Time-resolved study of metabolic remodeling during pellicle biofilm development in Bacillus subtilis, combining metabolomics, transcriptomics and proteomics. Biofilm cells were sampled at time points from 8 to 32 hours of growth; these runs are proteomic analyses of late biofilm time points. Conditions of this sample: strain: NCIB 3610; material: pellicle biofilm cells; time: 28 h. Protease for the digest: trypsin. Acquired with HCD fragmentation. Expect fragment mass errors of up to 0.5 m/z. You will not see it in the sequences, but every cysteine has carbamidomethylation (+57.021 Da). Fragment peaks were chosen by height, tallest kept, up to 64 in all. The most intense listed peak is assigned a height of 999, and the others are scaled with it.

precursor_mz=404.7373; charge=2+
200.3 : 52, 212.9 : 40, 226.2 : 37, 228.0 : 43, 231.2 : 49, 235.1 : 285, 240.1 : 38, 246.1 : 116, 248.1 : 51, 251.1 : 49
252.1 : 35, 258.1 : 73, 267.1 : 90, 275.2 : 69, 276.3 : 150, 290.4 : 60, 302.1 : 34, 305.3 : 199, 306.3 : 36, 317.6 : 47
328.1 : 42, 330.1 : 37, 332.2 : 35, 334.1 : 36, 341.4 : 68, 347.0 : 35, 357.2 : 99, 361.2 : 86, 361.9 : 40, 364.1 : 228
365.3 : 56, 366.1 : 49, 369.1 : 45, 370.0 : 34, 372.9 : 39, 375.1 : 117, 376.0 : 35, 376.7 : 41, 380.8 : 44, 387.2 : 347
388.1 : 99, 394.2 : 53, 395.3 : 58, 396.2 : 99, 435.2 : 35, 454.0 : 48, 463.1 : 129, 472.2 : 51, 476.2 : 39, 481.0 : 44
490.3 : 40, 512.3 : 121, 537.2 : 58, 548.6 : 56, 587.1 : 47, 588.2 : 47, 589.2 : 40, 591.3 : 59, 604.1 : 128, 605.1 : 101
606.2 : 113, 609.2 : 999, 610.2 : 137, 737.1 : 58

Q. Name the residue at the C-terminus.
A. Lysine (K).

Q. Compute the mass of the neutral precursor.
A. 807.460 Da = 2 × (m/z − 1.00728).

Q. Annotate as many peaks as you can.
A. [(246.1, "y2"), (375.1, "y3"), (512.3, "y4"), (609.2, "y5"), (305.3, "y5++"), (357.2, "y3-H2O"), (591.3, "y5-H2O"), (376.0, "y3 13C"), (610.2, "y5 13C")]

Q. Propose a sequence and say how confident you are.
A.
* AKPHEVK: 0.99

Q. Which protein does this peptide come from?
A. DNA translocase SpoIIIE (spoIIIE, P21458), residues 488 to 494.

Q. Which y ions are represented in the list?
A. y2, y3, y4 and y5.

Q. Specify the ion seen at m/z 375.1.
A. The peak at m/z 375.1 comes from y3, that is, the last 3 residues (EVK), charge 1+.

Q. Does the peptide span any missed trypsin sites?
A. Missed sites: 0.